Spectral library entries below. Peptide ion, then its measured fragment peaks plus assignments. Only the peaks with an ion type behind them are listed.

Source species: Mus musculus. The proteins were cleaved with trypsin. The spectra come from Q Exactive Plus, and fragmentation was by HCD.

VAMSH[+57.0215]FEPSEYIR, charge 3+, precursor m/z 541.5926
120.08   29 = immonium F
136.08   39 = immonium Y
143.12   51 = a2
158.09   13 = y1-NH3
171.11   32 = b2
175.12   42 = y1
271.18   10 = y2-NH3
282.12   22 = int SH[+57.0215]
288.20   7 = y2
342.16   8 = int H[+57.0215]F
382.70   8 = y6 2+
395.15   10 = int MSH[+57.0215]-H2O
413.16   17 = int MSH[+57.0215]
429.19   10 = int SH[+57.0215]F
451.27   26 = y3
484.20   16 = int AMSH[+57.0215]
558.23   9 = int SH[+57.0215]FE
580.31   16 = y4
617.79   37 = y9 2+
652.31   8 = y10-H2O 2+
661.31   46 = y10 2+
667.34   25 = y5
717.83   8 = y11-H2O 2+
726.83   61 = y11 2+
762.35   84 = y12 2+
764.39   100 = y6
859.37   11 = b7
875.43   8 = y7-H2O
893.43   36 = y7
1040.50   58 = y8
How sure: 90%

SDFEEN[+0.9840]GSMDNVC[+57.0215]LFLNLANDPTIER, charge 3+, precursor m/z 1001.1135
228.13   9 = int LN
233.16   5 = int LF-CO
246.13   4 = int C[+57.0215]L-CO
249.12   2 = int FE-CO
259.09   2 = int EE
261.16   5 = int LF
274.12   4 = int C[+57.0215]L
277.12   9 = int FE
299.17   3 = y5-H2O 2+
304.16   8 = y2
350.13   8 = b3
375.20   4 = int FLN
406.16   5 = int FEE
417.25   2 = y3
421.19   6 = int C[+57.0215]LF
451.18   2 = a4
461.16   3 = b4-H2O
479.18   8 = b4
488.29   3 = int LFLN
518.30   2 = y4
597.34   4 = y5-H2O
598.32   4 = y5-NH3
608.22   7 = b5
615.35   100 = y5
730.37   12 = y6
827.39   3 = y7-NH3
844.41   30 = y7
849.29   2 = b8-H2O
867.29   3 = b8
898.43   4 = y8-NH3
915.45   56 = y8
1028.54   18 = y9
1125.56   9 = y10-NH3
1142.58   34 = y10
1209.40   2 = b11-H2O
1227.41   5 = b11
1238.64   5 = y11-NH3
1255.66   16 = y11
1326.47   9 = b12
1385.70   4 = y12-NH3
1402.73   12 = y12
1469.48   2 = b13-NH3
1486.49   4 = b13
1515.82   4 = y13
1599.59   3 = b14
1658.83   2 = y14-NH3
1675.84   4 = y14
How sure: 95%

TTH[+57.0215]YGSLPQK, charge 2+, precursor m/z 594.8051
84.04   10 = immonium Q-NH3
84.08   52 = immonium K-NH3
86.10   33 = immonium L/I
101.07   9 = immonium Q
110.07   84 = immonium H
129.10   68 = y1-H2O
130.09   47 = y1-NH3
147.11   61 = y1
198.12   11 = int PQ-CO
226.12   54 = int PQ
257.16   16 = y2-H2O
258.14   30 = y2-NH3
275.17   16 = y2
355.20   11 = y3-NH3
372.22   61 = y3
379.17   6 = b3-H2O
397.18   16 = b3
493.75   15 = y8 2+
532.25   7 = a4
544.28   13 = y9 2+
560.24   10 = b4
585.80   8 = precursor-H2O 2+
586.29   17 = precursor-NH3 2+
617.27   23 = b5
676.30   7 = a6
686.29   38 = b6-H2O
704.30   47 = b6
789.39   36 = a7
799.37   100 = b7-H2O
817.38   70 = b7
969.48   9 = y8-NH3
986.51   10 = y8
1014.50   8 = a9
1042.49   20 = b9
How sure: 90%

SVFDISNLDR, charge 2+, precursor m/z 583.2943
86.10   100 = immonium L/I
87.06   6 = immonium N
120.08   71 = immonium F
158.09   4 = y1-NH3
159.11   58 = a2
169.10   5 = b2-H2O
175.12   26 = y1
187.11   21 = b2
201.12   7 = int IS
235.11   6 = int FD-CO
263.10   9 = int FD
449.20   4 = b4
517.27   6 = y4
587.28   4 = y5-NH3
604.30   28 = y5
717.39   27 = y6
815.39   4 = y7-NH3
832.41   19 = y7
979.48   30 = y8
How sure: 99%